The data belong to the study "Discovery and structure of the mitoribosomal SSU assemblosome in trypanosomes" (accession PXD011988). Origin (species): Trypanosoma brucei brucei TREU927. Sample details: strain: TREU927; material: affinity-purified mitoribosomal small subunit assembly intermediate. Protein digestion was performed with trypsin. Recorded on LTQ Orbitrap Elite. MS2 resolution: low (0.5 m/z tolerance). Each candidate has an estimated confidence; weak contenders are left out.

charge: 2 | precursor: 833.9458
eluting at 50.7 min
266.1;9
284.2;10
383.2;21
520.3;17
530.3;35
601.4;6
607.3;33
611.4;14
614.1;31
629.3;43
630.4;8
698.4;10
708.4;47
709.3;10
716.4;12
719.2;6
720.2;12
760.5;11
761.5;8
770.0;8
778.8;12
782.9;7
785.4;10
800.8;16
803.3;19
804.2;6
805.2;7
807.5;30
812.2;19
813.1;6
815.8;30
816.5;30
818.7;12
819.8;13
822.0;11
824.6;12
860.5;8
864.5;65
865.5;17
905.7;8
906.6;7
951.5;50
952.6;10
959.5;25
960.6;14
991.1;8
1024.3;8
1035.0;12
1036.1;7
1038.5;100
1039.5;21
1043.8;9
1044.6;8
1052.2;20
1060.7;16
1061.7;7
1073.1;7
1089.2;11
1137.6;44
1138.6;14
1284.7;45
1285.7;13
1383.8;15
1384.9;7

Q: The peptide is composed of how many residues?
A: 16 residues long.

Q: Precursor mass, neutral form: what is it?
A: (m/z − 1.00728) × 2 = 1665.877 Da.

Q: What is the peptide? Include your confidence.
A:
1. SPVVFVSSGVTSTMLR	99%

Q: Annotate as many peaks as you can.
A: b3-18 at 266.1, b3 at 284.2, b4 at 383.2, y4 at 520.3, b5 at 530.3, a6 at 601.4, y5 at 607.3, b6-18 at 611.4, b6 at 629.3, b6 13C at 630.4, b7-18 at 698.4, y6 at 708.4, y6 13C at 709.3, b7 at 716.4, b8-18 at 785.4, y7 at 807.5, b9 at 860.5, y8 at 864.5, y8 13C at 865.5, y9 at 951.5, y9 13C at 952.6, b10 at 959.5, b10 13C at 960.6, y10 at 1038.5, y10 13C at 1039.5, b11 at 1060.7, b11 13C at 1061.7, y11 at 1137.6, y11 13C at 1138.6, y12 at 1284.7, y12 13C at 1285.7, y13 at 1383.8, y13 13C at 1384.9

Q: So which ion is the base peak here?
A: m/z 1038.5, ion y10, the last 10 residues (SSGVTSTMLR), charge 1+.